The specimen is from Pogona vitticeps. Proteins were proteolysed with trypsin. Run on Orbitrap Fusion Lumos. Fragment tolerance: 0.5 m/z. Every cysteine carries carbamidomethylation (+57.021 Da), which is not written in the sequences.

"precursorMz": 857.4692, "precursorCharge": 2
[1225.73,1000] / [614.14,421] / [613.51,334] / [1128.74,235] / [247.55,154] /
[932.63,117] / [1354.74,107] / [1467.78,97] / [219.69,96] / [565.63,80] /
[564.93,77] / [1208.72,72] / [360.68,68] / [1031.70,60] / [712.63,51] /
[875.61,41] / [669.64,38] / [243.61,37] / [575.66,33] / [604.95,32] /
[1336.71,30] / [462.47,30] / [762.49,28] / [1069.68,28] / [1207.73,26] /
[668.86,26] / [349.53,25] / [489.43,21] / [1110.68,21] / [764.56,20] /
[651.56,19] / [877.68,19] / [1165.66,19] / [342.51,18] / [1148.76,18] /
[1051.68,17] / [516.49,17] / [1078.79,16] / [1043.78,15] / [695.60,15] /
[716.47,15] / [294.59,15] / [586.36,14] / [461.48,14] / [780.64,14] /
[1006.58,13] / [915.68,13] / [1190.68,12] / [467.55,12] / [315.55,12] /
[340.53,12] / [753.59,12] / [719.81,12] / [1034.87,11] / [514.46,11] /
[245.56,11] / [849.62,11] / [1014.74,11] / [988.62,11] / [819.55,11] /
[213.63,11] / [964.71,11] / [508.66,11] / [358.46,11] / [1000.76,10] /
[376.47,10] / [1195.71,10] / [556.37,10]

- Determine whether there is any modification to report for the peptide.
  The answer is no.

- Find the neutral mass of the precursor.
  Neutral mass = 2 × (m/z − 1.00728) = 1712.924 Da.

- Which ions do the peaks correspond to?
    247.55 b2
  349.53 y3
  462.47 y4
  489.43 b4
  564.93 y10^2
  575.66 y5
  613.51 y11^2
  712.63 y6
  764.56 b7-H2O
  875.61 y7
  932.63 y8
  1031.70 y9
  1110.68 y10-H2O
  1128.74 y10
  1207.73 y11-H2O
  1208.72 y11-NH3
  1225.73 y11
  1336.71 y12-H2O
  1354.74 y12
  1467.78 y13

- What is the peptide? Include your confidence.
  FVLEPPVGYHLISSR
Confidence: 99%